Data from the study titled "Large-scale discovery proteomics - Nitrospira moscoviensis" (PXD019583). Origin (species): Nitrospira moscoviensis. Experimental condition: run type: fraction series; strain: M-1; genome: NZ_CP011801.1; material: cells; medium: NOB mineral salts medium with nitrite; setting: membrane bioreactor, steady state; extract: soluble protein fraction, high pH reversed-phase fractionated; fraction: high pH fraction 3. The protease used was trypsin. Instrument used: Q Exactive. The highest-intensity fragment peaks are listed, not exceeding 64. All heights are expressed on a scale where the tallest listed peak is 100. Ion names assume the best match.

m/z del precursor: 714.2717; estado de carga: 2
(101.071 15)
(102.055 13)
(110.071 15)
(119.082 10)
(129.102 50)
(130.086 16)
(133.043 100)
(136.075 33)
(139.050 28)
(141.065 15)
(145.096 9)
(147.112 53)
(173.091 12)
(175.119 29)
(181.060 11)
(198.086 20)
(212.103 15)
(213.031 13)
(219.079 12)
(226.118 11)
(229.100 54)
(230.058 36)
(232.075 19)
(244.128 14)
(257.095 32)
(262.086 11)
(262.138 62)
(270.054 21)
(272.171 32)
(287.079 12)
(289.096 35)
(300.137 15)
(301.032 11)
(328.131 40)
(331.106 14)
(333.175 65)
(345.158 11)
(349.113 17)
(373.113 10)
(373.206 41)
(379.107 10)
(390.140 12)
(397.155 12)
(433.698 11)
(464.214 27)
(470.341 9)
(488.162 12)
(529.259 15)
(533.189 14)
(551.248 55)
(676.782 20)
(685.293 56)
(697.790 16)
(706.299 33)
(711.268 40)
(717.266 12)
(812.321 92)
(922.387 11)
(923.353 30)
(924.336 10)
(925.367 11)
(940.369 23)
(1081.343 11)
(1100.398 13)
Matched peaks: 147.112: y1+; 262.138: y2+; 333.175: y3+; 464.214: y4+; 551.248: y5+; 711.268: y6+; 812.321: y7+; 940.369: y8+; 1100.398: y9+; 257.095: b2+; 328.131: b3+; 488.162: b4+; 717.266: b6+; 129.102: y1-H2O+; 130.086: y1-NH3+; 244.128: y2-H2O+; 923.353: y8-NH3+; 229.100: a2+; 300.137: a3+; 219.079: internal-SM; 232.075: internal-AC[Carbamidomethyl]; 262.086: internal-TC[Carbamidomethyl]; 289.096: internal-C[Carbamidomethyl]Q; 331.106: internal-TC[Carbamidomethyl]S-H2O; 345.158: internal-LAC[Carbamidomethyl]; 349.113: internal-TC[Carbamidomethyl]S; 379.107: internal-C[Carbamidomethyl]SM; 390.140: internal-C[Carbamidomethyl]QT; 101.071: imm. Q; 133.043: imm. C(cam)
Possible identities:
- C[Pyro-carbamidomethyl]LAC[Carbamidomethyl]QTC[Carbamidomethyl]SMADK - 75%
- something else - 25%
Neutral mass: 1426.529 Da